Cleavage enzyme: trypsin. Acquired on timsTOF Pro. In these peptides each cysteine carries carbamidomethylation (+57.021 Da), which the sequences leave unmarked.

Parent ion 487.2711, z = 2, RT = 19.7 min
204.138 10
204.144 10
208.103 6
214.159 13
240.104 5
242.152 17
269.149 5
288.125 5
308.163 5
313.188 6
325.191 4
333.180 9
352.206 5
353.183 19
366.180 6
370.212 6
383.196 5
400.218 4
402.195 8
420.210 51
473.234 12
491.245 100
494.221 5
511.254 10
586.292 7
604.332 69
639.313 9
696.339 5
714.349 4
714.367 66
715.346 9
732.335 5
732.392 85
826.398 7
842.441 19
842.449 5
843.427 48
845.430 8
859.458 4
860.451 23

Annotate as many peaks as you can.
204.138	y2
242.152	b2
313.188	int(QIA)
333.180	y3
353.183	b3-NH3
370.212	b3
400.218	int(QIAS)
402.195	y4-H2O
420.210	y4
473.234	y5-H2O
491.245	y5
604.332	y6
714.367	y7-H2O
732.392	y7
842.441	y8-H2O
843.427	y8-NH3
860.451	y8

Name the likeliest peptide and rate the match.
1. LQQIASEGK (very high, 99%)

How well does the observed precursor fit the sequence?
Taking 487.2693 as the calculated m/z, the error equals +3.7 ppm.

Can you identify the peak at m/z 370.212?
The m/z 370.212 peak is b3, meaning the first 3 residues (LQQ), charge 1+.